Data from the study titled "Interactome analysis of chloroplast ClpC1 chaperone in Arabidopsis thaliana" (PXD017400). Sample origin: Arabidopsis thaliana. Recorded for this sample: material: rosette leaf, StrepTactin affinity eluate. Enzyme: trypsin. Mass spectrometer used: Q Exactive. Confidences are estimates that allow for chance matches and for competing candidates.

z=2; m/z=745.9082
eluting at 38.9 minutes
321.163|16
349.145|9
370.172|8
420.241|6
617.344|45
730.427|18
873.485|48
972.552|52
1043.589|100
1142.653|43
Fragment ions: {"y5": 617.344, "y6 +I": 730.427, "y7 +E(+14.02)": 873.485, "y8 +V": 972.552, "y9 +A": 1043.589, "y10 +V": 1142.653}
Peptide candidates:
* GSGFVAVE(+14.02)IPFTPR (toss-up, 40%)